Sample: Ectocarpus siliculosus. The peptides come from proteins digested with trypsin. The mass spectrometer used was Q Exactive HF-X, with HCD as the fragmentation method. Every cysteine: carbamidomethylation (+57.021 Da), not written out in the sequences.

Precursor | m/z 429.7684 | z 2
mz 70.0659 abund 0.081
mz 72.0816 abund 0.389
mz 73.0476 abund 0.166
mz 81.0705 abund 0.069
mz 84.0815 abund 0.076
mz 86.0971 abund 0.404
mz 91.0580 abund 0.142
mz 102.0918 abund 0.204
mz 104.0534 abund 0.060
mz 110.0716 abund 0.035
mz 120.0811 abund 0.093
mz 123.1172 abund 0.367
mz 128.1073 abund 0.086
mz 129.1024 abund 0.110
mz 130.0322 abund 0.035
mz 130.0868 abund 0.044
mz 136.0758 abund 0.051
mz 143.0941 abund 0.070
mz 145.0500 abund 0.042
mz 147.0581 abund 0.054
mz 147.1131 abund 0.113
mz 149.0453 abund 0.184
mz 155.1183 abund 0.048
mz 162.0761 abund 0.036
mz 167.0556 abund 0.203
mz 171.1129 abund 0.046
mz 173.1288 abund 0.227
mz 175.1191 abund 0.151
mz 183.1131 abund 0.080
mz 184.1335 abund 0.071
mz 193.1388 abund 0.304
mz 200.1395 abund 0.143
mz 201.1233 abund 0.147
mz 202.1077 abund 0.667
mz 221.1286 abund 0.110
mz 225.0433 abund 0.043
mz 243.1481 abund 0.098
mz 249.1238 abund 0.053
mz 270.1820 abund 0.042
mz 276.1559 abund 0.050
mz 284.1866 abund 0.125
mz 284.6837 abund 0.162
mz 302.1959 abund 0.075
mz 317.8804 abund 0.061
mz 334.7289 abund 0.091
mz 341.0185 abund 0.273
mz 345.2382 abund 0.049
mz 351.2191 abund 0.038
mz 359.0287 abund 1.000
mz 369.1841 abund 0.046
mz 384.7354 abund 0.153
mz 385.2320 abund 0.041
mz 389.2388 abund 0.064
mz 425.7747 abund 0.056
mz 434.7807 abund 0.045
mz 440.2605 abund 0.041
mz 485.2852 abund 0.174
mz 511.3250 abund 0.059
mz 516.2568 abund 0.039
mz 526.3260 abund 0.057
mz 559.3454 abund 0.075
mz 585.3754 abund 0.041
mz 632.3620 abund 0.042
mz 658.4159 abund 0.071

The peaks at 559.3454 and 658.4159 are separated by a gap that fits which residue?
The residue mass of valine (V) is 99.0684, which matches the gap of 99.0705.

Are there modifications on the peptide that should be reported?
No, none.

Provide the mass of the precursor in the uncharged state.
In daltons, 857.522, from (m/z − 1.00728) × 2.

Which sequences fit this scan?
#1 VTVAVLEK: 0.99

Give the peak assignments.
72.0816 -> imm V | 84.0815 -> imm K-17 | 86.0971 -> imm L/I | 129.1024 -> y1-18 | 130.0868 -> y1-17 | 147.1131 -> y1 | 173.1288 -> a2 | 183.1131 -> b2-18 | 201.1233 -> b2 | 270.1820 -> int. VAV | 276.1559 -> y2 | 389.2388 -> y3 | 559.3454 -> y5 | 658.4159 -> y6

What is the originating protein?
SGT1 homologue (SGT1-like, D8LF07), residues 200 to 207.

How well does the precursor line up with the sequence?
The error is 0.0 ppm, given a calculated m/z of 429.7684.

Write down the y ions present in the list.
y1, y2, y3, y5 and y6.